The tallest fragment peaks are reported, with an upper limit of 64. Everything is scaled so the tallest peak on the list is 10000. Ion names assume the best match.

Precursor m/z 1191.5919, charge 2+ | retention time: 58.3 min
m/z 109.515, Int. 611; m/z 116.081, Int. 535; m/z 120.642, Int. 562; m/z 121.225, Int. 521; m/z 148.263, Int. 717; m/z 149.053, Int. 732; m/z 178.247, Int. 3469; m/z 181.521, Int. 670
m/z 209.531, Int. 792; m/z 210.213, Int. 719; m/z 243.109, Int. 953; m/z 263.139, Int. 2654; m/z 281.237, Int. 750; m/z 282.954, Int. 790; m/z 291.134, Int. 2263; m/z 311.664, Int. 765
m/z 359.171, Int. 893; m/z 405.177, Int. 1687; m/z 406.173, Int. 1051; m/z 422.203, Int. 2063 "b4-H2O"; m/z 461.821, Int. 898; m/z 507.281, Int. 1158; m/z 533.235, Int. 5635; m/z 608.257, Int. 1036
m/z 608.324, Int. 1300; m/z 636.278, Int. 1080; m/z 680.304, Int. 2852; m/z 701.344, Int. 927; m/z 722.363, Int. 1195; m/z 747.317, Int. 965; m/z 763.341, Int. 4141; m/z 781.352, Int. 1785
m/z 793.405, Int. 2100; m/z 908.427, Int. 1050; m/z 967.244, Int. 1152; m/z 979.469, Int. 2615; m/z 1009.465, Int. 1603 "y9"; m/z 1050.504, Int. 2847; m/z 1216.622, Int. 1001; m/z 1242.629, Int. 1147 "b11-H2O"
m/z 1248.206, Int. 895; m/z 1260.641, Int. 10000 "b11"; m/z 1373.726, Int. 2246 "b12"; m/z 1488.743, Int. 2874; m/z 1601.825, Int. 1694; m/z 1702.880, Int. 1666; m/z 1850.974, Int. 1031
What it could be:
1) VNPEYSEVKTLLYNPC[Carbamidomethyl]AAGTR (prob. 60%)
Precursor neutral mass: 2381.169 Da

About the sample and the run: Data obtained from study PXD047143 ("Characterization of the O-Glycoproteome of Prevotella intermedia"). Organism of origin: Prevotella intermedia ATCC 25611 = DSM 20706. Sample conditions: strain: ATCC 25611. The proteins were cleaved with trypsin. Instrument = Orbitrap Fusion Lumos.